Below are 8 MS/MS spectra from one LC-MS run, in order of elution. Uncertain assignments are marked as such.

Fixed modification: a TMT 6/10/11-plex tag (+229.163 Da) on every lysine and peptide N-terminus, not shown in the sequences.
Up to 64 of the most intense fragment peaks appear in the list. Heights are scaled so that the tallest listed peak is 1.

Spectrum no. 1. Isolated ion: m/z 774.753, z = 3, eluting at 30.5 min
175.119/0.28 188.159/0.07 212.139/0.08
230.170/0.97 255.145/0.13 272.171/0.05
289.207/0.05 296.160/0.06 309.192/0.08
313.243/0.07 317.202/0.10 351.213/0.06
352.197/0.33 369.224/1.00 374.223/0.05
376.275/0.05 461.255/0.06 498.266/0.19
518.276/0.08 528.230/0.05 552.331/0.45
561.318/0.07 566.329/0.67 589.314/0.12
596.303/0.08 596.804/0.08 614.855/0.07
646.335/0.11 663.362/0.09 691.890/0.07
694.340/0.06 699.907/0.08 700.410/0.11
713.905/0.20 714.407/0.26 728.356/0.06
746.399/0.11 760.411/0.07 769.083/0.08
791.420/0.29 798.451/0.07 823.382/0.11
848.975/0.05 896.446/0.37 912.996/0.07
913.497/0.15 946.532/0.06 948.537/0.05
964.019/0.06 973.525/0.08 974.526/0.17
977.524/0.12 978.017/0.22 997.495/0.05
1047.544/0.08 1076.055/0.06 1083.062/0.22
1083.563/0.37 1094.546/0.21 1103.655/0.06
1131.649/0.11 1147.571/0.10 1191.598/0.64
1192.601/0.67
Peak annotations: 369.224 -> y3, 230.170 -> whole tag, 566.329 -> b8^2+, 1192.601 -> y11 13C, 1191.598 -> y11, 896.446 -> y8, 352.197 -> y3-NH3, 175.119 -> y1, 714.407 -> b11^2+ 13C, 978.017 -> b16^2+ 13C, 1094.546 -> y10, 713.905 -> b11^2+, 498.266 -> y4, 913.497 -> b15^2+ 13C, 255.145 -> y2-NH3, 977.524 -> b16^2+, 589.314 -> b5, 1131.649 -> b8, 646.335 -> b6, 317.202 -> b1, 518.276 -> b4, 596.804 -> y11^2+ 13C, 596.303 -> y11^2+, 769.083 -> precursor-NH3^3+, 561.318 -> a5, 912.996 -> b15^2+, 614.855 -> b9^2+, 1103.655 -> a8, 461.255 -> b3, 351.213 -> y3-H2O, 728.356 -> y6, 296.160 -> internal PPT, 528.230 -> internal PATEE, 997.495 -> y9, 272.171 -> y2, 374.223 -> b2, 289.207 -> a1
Suggested sequence: SGSGAGQKPPTPATEEPPR
Assignment confidence: almost certain, 99%
Also possible: none close
Monoisotopic mass: 2321.2381 Da | Matched intensity: 72% | Cleavages seen: 15 of 18 | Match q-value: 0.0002 | Protein's organism: Drosophila melanogaster

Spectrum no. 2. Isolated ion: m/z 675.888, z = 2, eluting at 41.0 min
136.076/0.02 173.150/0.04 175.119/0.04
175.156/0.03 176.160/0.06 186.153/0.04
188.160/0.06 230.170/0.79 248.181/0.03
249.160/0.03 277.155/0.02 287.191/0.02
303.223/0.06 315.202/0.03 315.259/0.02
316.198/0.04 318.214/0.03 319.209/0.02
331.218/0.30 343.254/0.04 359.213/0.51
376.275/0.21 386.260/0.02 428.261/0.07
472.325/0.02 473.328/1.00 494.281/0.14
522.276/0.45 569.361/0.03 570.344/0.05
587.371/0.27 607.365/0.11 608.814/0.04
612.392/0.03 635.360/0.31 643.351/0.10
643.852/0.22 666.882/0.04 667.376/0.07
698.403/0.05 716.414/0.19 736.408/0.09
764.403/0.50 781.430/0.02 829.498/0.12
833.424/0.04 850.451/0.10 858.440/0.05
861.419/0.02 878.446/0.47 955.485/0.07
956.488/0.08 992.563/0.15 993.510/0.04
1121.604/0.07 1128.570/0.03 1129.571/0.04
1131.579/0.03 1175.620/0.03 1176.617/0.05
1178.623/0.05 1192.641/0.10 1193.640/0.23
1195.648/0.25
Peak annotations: 473.328 -> y2, 230.170 -> whole tag, 359.213 -> b1, 764.403 -> b4, 878.446 -> b5, 522.276 -> b2, 635.360 -> b3, 331.218 -> a1, 587.371 -> y3, 376.275 -> y1, 716.414 -> y4, 992.563 -> y6, 494.281 -> a2, 829.498 -> y5, 607.365 -> a3, 850.451 -> a5, 736.408 -> a4, 667.376 -> precursor-NH3^2+, 570.344 -> y3-NH3, 698.403 -> y4-H2O, 666.882 -> precursor-H2O^2+, 569.361 -> y3-H2O, 249.160 -> internal YI-CO, 861.419 -> b5-NH3, 136.076 -> immonium Y, 277.155 -> internal YI
Suggested sequence: EYIENPK
Assignment confidence: more likely than not, 65%
Also possible: EIYENPK - less likely, 10%; other - less likely, 25%
The order of two neighbouring residues is in doubt.

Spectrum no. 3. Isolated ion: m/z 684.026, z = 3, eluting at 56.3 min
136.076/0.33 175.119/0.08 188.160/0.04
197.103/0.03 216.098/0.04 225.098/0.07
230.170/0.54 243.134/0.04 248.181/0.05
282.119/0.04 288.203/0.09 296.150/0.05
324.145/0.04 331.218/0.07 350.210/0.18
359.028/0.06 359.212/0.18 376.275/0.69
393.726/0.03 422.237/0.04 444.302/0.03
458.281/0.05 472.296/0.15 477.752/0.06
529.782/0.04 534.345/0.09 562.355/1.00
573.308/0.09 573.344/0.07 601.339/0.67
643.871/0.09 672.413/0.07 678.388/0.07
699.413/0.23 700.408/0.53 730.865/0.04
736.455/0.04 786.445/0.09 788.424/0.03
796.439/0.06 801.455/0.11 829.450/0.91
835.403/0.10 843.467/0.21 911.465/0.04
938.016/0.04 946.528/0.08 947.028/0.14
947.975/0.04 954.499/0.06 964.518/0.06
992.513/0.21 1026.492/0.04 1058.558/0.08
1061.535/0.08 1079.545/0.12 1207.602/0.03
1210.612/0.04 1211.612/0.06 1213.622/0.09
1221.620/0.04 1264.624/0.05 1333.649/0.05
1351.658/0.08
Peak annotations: 562.355 -> y2, 829.450 -> b5, 376.275 -> y1, 601.339 -> b3, 230.170 -> whole tag, 700.408 -> b4, 136.076 -> immonium Y, 699.413 -> y3, 843.467 -> y5, 992.513 -> b6, 350.210 -> y3^2+, 359.212 -> b1, 472.296 -> b2, 1079.545 -> b7, 801.455 -> a5, 786.445 -> y4, 1061.535 -> b7-H2O, 1058.558 -> y7, 1351.658 -> b10, 225.098 -> internal SH, 331.218 -> a1, 573.344 -> a3, 672.413 -> a4, 964.518 -> a6, 477.752 -> y6-NH3^2+, 954.499 -> y6-NH3, 1264.624 -> b9, 1333.649 -> b10-H2O, 296.150 -> internal HW-CO, 216.098 -> internal SQ, 422.237 -> y5^2+, 282.119 -> internal GSH, 1221.620 -> y8, 243.134 -> internal LE, 324.145 -> internal HW, 529.782 -> y7^2+, 393.726 -> y4^2+, 1207.602 -> b8, 444.302 -> a2, 197.103 -> internal SH-CO
Suggested sequence: ELEVEYSQGSHWK
Assignment confidence: almost certain, 99%
Also possible: none close
Monoisotopic mass: 2049.0573 Da | Matched intensity: 83% | Cleavages seen: 12 of 12 | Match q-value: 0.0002 | Protein's organism: Drosophila melanogaster

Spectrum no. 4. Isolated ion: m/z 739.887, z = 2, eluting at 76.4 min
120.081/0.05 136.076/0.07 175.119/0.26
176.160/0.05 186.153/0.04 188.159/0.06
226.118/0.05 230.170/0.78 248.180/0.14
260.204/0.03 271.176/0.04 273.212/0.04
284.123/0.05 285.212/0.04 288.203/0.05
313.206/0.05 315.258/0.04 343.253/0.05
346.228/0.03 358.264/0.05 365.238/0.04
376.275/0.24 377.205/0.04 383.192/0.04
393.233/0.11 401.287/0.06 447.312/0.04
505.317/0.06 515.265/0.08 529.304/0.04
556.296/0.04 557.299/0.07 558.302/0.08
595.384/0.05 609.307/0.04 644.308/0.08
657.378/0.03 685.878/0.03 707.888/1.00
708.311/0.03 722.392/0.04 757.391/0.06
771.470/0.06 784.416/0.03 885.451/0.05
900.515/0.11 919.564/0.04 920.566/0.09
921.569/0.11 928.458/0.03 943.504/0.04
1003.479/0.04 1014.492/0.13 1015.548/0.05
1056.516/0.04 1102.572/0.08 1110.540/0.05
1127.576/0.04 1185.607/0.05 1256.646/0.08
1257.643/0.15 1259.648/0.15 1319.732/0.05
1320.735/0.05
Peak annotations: 707.888 -> precursor-CH4SO^2+, 230.170 -> whole tag, 175.119 -> y1, 1014.492 -> b7-CH4SO, 900.515 -> y7, 515.265 -> b3-CH4SO, 1102.572 -> y9, 644.308 -> b4-CH4SO, 401.287 -> y3, 771.470 -> y6, 757.391 -> b5-CH4SO, 288.203 -> y2, 1015.548 -> y8, 885.451 -> b6-CH4SO, 271.176 -> y2-NH3, 1127.576 -> b8-CH4SO, 377.205 -> b1, 708.311 -> b4
Suggested sequence: M[Oxidation]SDELQEIIR
Assignment confidence: highly likely, 90%
Also possible: none close
Monoisotopic mass: 1477.7649 Da | Matched intensity: 52% | Cleavages seen: 7 of 9 | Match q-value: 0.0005 | Protein's organism: Drosophila melanogaster

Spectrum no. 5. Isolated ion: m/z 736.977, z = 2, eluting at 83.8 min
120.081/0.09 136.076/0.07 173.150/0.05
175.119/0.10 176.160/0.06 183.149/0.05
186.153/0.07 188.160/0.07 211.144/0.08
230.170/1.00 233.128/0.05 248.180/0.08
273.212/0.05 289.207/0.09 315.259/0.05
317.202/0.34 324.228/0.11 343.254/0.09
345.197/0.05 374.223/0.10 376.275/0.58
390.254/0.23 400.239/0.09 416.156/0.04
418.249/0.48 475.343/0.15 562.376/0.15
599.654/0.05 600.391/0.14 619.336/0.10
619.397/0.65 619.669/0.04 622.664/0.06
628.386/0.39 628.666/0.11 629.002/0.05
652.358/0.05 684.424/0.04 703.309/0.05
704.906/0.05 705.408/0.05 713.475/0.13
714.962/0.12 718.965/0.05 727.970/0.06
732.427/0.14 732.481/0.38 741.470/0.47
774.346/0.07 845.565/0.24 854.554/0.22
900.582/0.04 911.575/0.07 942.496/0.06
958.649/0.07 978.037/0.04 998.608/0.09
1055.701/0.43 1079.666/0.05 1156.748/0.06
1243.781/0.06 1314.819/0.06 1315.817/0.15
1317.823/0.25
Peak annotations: 230.170 -> whole tag, 619.397 -> y4, 376.275 -> y1, 418.249 -> b2, 741.470 -> b5, 1055.701 -> y8, 628.386 -> b4, 732.481 -> y5, 317.202 -> b1, 845.565 -> y6, 390.254 -> a2, 854.554 -> b6, 562.376 -> y3, 475.343 -> y2, 600.391 -> a4, 713.475 -> a5, 324.228 -> internal PLL, 998.608 -> b8, 289.207 -> a1, 400.239 -> b2-H2O, 211.144 -> internal PL, 911.575 -> b7, 958.649 -> y7, 727.970 -> precursor-H2O^2+, 1156.748 -> y9, 183.149 -> internal PL-CO, 1079.666 -> b9-H2O
Suggested sequence: STPLLIGSVK
Assignment confidence: almost certain, 99%
Also possible: none close
Monoisotopic mass: 1471.9380 Da | Matched intensity: 71% | Cleavages seen: 9 of 9 | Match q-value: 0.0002 | Protein's organism: Drosophila melanogaster

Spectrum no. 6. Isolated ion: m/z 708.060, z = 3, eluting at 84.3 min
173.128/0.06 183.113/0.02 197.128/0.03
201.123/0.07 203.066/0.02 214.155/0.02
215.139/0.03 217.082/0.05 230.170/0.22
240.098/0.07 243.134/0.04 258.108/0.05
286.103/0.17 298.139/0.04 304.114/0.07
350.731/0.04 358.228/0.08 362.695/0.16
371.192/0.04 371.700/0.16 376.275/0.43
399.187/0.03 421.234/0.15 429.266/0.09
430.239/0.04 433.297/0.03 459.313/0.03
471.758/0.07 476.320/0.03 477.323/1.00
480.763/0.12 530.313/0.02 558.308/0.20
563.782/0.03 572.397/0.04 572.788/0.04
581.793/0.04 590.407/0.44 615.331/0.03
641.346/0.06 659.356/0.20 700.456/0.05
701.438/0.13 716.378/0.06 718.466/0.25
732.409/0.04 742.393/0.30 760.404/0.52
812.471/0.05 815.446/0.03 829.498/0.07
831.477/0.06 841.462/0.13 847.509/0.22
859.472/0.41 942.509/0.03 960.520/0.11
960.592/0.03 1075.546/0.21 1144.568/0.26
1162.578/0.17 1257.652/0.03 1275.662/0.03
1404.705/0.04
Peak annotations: 477.323 -> y2, 760.404 -> b5, 590.407 -> y3, 376.275 -> y1, 859.472 -> b6, 742.393 -> b5-H2O, 1144.568 -> b9-H2O, 718.466 -> y4, 847.509 -> y5, 230.170 -> whole tag, 1075.546 -> b8, 659.356 -> b4, 558.308 -> b3, 286.103 -> internal TDS-H2O, 1162.578 -> b9, 841.462 -> b6-H2O, 701.438 -> y4-NH3, 960.520 -> b7, 429.266 -> b2, 358.228 -> b1, 240.098 -> internal EQ-H2O, 829.498 -> y5-H2O, 304.114 -> internal TDS, 201.123 -> internal TV, 173.128 -> internal TV-CO, 641.346 -> b4-H2O, 831.477 -> a6, 217.082 -> internal TD, 700.456 -> y4-H2O, 258.108 -> internal EQ, 371.192 -> internal LEQ, 243.134 -> internal LE, 350.731 -> y4-H2O^2+, 732.409 -> y11^2+, 1404.705 -> b11, 572.397 -> y3-H2O, 942.509 -> b7-H2O, 459.313 -> y2-H2O, 215.139 -> internal LT, 1257.652 -> b10-H2O, 1275.662 -> b10, 960.592 -> y6, 197.128 -> internal LT-H2O, 203.066 -> internal DS, 530.313 -> a3, 183.113 -> internal TV-H2O
Suggested sequence: QAETTVTDSLEQLTK
Assignment confidence: almost certain, 99%
Also possible: none close
Monoisotopic mass: 2121.1571 Da | Matched intensity: 86% | Cleavages seen: 14 of 14 | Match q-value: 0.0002 | Protein's organism: Drosophila melanogaster

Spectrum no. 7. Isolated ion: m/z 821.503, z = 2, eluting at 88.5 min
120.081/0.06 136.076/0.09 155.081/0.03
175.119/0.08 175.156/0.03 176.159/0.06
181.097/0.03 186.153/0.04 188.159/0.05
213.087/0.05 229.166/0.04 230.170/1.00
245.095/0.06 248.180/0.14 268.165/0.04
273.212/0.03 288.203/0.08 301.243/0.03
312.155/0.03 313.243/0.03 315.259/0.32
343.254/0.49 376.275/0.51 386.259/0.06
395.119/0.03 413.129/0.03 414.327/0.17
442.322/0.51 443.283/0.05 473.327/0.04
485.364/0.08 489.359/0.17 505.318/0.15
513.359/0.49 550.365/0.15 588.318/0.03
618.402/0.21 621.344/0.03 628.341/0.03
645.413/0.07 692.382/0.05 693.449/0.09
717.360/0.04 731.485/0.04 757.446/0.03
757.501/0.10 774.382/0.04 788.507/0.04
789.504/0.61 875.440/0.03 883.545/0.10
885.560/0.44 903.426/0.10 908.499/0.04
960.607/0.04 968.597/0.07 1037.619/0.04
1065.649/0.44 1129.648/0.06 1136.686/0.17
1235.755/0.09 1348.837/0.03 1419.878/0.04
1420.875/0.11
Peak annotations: 230.170 -> whole tag, 789.504 -> precursor-CH4SO^2+, 376.275 -> y1, 442.322 -> b2, 513.359 -> b3, 343.254 -> b1, 885.560 -> y6, 1065.649 -> y8-CH4SO, 315.259 -> a1, 618.402 -> y3, 414.327 -> a2, 1136.686 -> y9-CH4SO, 505.318 -> y2, 693.449 -> b5-CH4SO, 1235.755 -> y10-CH4SO, 485.364 -> a3, 968.597 -> y7-CH4SO, 245.095 -> internal PM[Oxidation], 1129.648 -> y8, 443.283 -> y6^2+, 788.507 -> y5, 268.165 -> internal VAP, 960.607 -> b8-CH4SO, 731.485 -> y4, 757.446 -> b5, 155.081 -> internal PG
Suggested sequence: IVAPM[Oxidation]PGILEK
Assignment confidence: almost certain, 99%
Also possible: none close
Monoisotopic mass: 1640.9941 Da | Matched intensity: 74% | Cleavages seen: 9 of 10 | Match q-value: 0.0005 | Protein's organism: Drosophila melanogaster

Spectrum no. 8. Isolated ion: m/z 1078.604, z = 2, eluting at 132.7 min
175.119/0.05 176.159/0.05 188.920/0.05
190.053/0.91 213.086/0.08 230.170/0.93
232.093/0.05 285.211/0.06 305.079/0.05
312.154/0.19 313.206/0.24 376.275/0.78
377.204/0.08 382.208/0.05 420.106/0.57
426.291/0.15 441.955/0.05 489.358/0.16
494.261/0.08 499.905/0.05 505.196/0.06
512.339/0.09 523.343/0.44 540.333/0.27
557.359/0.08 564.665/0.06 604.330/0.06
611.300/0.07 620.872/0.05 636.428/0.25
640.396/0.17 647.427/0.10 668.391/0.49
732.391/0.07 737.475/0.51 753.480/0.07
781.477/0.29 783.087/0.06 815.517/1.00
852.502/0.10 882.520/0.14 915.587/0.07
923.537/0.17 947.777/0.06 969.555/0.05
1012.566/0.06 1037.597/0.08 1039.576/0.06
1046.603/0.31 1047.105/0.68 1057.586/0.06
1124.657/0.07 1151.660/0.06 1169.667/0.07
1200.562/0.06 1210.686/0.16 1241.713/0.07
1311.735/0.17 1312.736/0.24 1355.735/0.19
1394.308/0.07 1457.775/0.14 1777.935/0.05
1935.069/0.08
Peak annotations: 230.170 -> whole tag, 376.275 -> y1, 1047.105 -> precursor-CH4SO^2+ 13C, 737.475 -> y4, 668.391 -> b4-CH4SO, 523.343 -> y2, 1046.603 -> precursor-CH4SO^2+, 781.477 -> b5-CH4SO, 540.333 -> b3-CH4SO, 636.428 -> y3, 1312.736 -> y10 13C, 1355.735 -> b11-CH4SO, 923.537 -> y6, 1311.735 -> y10, 1210.686 -> y9, 426.291 -> b2-CH4SO, 882.520 -> b6-CH4SO, 852.502 -> y5, 377.204 -> b1, 1169.667 -> b9-CH4SO, 732.391 -> b4, 604.330 -> b3, 969.555 -> b7-CH4SO
Suggested sequence: M[Oxidation]LNQITSSLADTLFK
Assignment confidence: almost certain, 99%
Also possible: none close
Monoisotopic mass: 2155.1964 Da | Matched intensity: 55% | Cleavages seen: 11 of 14 | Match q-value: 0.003

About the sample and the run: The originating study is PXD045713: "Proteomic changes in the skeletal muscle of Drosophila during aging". Organism of origin: Drosophila melanogaster. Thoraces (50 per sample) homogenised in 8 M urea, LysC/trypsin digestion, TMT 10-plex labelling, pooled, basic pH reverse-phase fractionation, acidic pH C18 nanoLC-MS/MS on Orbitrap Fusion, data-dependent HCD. Sample details: run type: fraction series; strain: w1118; material: thorax (skeletal muscle), male; mixed conditions: age 1 week and 8 weeks; fraction: 10. Protein digestion was performed with trypsin. Peptides were fragmented with HCD and the spectra were recorded on Orbitrap Fusion.